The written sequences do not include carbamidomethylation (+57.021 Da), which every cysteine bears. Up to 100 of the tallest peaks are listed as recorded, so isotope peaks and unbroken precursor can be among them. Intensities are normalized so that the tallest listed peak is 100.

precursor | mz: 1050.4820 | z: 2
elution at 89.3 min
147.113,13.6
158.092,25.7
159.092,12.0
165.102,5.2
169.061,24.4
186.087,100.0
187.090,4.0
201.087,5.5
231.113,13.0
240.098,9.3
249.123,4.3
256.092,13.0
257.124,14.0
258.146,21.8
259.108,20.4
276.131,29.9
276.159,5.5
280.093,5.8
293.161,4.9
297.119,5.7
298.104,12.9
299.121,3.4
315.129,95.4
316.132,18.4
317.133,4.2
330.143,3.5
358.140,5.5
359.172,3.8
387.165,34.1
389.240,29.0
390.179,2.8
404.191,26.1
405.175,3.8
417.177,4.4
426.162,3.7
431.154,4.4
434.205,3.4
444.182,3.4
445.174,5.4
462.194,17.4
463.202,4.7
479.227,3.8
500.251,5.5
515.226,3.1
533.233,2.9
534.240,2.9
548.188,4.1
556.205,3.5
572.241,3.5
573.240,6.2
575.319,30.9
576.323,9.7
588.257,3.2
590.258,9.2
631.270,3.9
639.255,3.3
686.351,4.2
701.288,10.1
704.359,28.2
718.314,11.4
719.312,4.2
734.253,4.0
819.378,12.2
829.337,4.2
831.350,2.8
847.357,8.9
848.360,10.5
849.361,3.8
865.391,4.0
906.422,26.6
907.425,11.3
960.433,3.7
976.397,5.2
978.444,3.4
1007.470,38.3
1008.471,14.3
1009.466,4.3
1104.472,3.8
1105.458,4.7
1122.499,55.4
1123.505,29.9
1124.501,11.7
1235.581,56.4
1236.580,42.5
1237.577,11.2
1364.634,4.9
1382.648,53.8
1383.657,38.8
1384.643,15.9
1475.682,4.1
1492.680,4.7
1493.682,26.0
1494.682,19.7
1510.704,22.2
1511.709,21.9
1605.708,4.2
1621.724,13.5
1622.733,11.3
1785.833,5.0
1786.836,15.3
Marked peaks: 147.113 y1 +K; 276.159 y2 +E; 389.240 y3 +I; 575.319 y4 +W; 704.359 y5 +E; 906.422 y7 +SD; 1007.470 y8 +T; 1122.499 y9 +D; 1235.581 y10 +L; 1382.648 y11 +F; 1510.704 y12 +Q; 1785.833 y14 +FQ; 186.087 b2 +NA; 315.129 b3 +E; 462.194 b4 +F; 590.258 b5 +Q; 718.314 b6 +Q; 865.391 b7 +F; 258.146 y2-H2O; 686.351 y5-H2O; 1105.458 y9-NH3; 1364.634 y11-H2O; 1492.680 y12-H2O; 1493.682 y12-NH3; 1621.724 y13-NH3; 169.061 b2-NH3; 297.119 b3-H2O; 298.104 b3-NH3; 444.182 b4-H2O; 445.174 b4-NH3; 572.241 b5-H2O; 701.288 b6-NH3; 848.360 b7-NH3; 158.092 a2; 434.205 a4; 201.087 int(AE); 257.124 int(QQ); 276.131 int(FQ); 316.132 int(EW); 387.165 int(EFQ-H2O); 404.191 int(FQQ); 405.175 int(EFQ); 431.154 int(DEW); 533.233 int(EFQQ); 159.092 immonium W; 187.090 b2 isotope; 317.133 int(EW) isotope; 463.202 b4 isotope; 576.323 y4 isotope; 719.312 b6 isotope; 849.361 b7-NH3 isotope; 907.425 y7 isotope; 1008.471 y8 isotope; 1009.466 y8 2nd isotope; 1123.505 y9 isotope; 1124.501 y9 2nd isotope; 1236.580 y10 isotope; 1237.577 y10 2nd isotope; 1383.657 y11 isotope; 1384.643 y11 2nd isotope; 1494.682 y12-NH3 isotope; 1511.709 y12 isotope; 1622.733 y13-NH3 isotope
Sequences that fit:
1) NAEFQQFLDTSDEWIEK	0.99
Molecular formula: C94H134N22O33
Mass error: +0.5 ppm
Matched intensity: 85%
Backbone bonds with an ion: 14 of 16
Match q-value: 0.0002
Source protein: Beta-ketoacyl-[acyl-carrier-protein] synthase III (fabH, O24994)
Organism: Helicobacter pylori
Neutral mass: 2098.949 Da
Order taken from the database: N1-A2, S11-D12

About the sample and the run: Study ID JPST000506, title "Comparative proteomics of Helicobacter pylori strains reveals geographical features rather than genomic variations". Sample details: organism: Helicobacter pylori. Digestion of the proteins employed trypsin.